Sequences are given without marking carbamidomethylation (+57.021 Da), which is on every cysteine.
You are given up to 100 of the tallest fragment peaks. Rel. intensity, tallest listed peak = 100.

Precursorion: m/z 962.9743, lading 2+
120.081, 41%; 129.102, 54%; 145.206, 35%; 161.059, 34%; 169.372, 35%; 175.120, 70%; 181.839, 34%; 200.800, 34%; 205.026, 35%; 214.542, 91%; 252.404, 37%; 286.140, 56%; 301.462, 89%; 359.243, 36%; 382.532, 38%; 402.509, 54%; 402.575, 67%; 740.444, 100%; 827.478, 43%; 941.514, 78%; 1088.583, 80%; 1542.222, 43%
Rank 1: DGIFSESTFNSPQGVAIR
How sure: 0.90
Molecular formula: C84H129N23O29 | Mass error: +0.7 ppm | Share of listed intensity explained: 43% | Bond coverage: 7 of 17 | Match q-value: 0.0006 | Observed mass: 1923.934 Da | Order not shown by the fragments: D1-I3, F4-T8, P12-V15, A16-I17
Peak labels: 120.081 -> immonium F; 175.120 -> y1; 286.140 -> b3; 359.243 -> y3; 740.444 -> y7; 827.478 -> y8; 941.514 -> y9; 1088.583 -> y10

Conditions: The analysed material came from Sus scrofa domesticus. Proteolytic enzyme: trypsin. The instrument was Q Exactive HF, and the fragmentation method was HCD.